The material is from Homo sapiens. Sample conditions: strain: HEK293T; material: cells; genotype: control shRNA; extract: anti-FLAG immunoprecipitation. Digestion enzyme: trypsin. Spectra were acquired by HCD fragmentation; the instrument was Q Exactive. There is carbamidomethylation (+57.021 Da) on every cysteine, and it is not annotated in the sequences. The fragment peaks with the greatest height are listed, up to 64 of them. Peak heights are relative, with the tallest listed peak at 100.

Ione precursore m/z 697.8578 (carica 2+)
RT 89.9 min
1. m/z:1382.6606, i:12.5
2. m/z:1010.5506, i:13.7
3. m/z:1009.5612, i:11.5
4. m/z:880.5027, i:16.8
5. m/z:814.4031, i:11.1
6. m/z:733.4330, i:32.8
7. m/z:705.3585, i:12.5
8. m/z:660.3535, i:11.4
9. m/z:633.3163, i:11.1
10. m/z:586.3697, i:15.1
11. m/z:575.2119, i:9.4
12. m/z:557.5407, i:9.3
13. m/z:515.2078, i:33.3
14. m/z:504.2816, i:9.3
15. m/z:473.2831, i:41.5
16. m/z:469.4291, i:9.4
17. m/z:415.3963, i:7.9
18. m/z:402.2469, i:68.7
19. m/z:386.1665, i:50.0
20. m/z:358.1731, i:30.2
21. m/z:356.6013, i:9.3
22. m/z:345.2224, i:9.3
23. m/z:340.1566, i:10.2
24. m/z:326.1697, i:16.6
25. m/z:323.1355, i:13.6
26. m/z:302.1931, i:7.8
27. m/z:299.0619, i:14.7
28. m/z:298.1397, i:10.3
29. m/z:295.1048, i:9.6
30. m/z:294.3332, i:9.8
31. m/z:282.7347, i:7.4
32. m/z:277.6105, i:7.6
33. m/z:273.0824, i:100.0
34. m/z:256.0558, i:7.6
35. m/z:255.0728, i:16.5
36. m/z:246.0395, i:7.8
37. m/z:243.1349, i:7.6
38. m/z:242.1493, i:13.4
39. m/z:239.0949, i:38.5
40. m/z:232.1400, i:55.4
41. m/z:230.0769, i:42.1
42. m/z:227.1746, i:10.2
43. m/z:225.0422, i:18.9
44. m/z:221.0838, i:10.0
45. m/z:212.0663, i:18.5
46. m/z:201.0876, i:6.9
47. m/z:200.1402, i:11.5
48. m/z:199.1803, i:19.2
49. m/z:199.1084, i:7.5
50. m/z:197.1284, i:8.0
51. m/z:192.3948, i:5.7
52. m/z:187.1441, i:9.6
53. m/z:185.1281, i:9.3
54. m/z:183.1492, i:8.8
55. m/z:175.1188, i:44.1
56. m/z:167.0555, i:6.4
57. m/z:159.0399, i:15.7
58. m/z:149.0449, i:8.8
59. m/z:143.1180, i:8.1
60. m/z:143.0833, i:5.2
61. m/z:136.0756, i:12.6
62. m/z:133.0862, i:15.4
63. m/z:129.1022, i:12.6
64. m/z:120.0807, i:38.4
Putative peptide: [Carbamyl]-DNLEFFLAGIGR (confidence 90%)
Modified residues: carbamylation on the N-terminus
Calculated mass: 1393.6990 Da
Precursor mass error: +1.5 ppm
Matched intensity: 53%
Protein: Fatty acid synthase (FASN, P49327)
Order taken from the database: none
Marked peaks:
120.0807	imm F
159.0399	b1
175.1188	y1
185.1281	int(LA)
232.1400	y2
242.1493	int(LAG)
243.1349	int(LE)
255.0728	b2-H2O
256.0558	b2-NH3
273.0824	b2
345.2224	y3
358.1731	a3
386.1665	b3
402.2469	y4
473.2831	y5
515.2078	b4
586.3697	y6
733.4330	y7
880.5027	y8